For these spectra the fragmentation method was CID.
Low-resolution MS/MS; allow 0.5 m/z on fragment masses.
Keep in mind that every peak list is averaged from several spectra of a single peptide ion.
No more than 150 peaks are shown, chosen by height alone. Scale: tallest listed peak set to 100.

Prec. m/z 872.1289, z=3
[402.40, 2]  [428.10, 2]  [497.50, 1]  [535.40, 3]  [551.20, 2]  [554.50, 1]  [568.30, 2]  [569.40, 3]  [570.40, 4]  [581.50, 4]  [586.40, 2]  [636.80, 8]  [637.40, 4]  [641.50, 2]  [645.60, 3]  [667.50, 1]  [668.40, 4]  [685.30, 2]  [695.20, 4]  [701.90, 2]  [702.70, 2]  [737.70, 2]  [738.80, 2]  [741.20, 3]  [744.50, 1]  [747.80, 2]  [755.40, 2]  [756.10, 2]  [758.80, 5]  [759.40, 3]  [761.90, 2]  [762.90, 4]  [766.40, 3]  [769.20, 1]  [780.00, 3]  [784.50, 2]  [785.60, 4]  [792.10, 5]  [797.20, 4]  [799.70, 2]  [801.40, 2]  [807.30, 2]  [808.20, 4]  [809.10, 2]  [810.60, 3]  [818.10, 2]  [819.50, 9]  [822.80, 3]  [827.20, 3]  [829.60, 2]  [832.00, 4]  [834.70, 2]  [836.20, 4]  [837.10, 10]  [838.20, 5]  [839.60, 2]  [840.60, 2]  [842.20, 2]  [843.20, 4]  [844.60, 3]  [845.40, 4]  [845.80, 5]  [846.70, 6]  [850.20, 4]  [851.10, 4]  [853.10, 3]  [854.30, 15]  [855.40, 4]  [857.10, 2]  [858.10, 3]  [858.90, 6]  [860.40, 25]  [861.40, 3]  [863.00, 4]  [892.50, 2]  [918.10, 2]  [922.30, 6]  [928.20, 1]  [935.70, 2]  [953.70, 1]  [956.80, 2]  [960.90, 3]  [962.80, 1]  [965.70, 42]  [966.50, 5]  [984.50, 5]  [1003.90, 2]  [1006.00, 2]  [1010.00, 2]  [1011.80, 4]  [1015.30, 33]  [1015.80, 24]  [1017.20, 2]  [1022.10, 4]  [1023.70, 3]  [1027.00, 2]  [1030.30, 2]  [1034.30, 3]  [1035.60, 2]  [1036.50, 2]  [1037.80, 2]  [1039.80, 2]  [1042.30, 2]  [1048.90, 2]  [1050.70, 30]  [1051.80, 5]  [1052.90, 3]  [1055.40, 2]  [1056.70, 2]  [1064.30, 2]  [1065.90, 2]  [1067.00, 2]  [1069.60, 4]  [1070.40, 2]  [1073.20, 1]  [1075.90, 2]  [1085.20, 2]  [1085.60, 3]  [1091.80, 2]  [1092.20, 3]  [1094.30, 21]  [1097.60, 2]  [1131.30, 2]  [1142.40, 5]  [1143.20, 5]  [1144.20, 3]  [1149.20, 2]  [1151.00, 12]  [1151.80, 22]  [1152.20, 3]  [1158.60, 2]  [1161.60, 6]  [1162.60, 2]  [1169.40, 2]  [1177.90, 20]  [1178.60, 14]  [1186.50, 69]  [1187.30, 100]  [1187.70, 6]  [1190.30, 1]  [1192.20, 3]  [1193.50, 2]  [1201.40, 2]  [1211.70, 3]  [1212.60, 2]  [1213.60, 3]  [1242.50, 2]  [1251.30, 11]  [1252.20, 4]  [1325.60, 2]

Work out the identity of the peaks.
1186.50 (y23 2+) | 965.70 (y18 2+) | 1015.30 (y19 2+) | 1050.70 (y20 2+) | 1094.30 (y21 2+) | 1177.90 (y23-H2O 2+) | 854.30 (b9-NH3) | 1151.00 (y22 2+) | 1251.30 (y24 2+) | 819.50 (y8-NH3) | 1161.60 (y11) | 570.40 (y6) | 855.40 (b9-NH3 iso1) | 1162.60 (y11 iso1) | 586.40 (b6)

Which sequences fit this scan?
1. IEANSAVSVEVILQPLDHEPAPGTK, probability 99%

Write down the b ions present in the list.
b6.